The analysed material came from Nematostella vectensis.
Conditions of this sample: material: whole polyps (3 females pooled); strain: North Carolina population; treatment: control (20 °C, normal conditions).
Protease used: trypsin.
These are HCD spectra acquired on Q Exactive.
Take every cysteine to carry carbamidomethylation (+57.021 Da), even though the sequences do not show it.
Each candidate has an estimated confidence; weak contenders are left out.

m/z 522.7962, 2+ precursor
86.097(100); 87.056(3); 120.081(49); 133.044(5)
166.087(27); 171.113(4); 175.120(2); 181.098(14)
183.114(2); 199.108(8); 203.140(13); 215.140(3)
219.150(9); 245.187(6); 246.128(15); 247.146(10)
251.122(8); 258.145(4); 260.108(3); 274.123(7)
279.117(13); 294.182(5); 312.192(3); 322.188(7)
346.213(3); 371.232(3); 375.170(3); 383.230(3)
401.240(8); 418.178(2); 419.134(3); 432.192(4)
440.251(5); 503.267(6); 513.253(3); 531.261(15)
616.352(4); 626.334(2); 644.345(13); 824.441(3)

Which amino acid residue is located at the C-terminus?
Alanine, written A.

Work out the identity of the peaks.
m/z 203.140: y2
m/z 401.240: y4
m/z 274.123: b2
m/z 375.170: b3
m/z 432.192: b4
m/z 531.261: b5
m/z 644.345: b6
m/z 383.230: y4-H2O
m/z 513.253: b5-H2O
m/z 626.334: b6-H2O
m/z 824.441: b8-H2O
m/z 133.044: a1
m/z 246.128: a2
m/z 503.267: a5
m/z 616.352: a6
m/z 171.113: int PT-CO
m/z 181.098: int PT-H2O
m/z 199.108: int PT
m/z 215.140: int IT
m/z 258.145: int TGV
m/z 294.182: int LPT-H2O
m/z 312.192: int LPT
m/z 371.232: int ITGV
m/z 86.097: immonium L/I

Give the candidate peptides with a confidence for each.
CITGVLPTLA
Match probability: 0.99

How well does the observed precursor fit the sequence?
With a calculated m/z of 522.7915, the error comes to +8.9 ppm.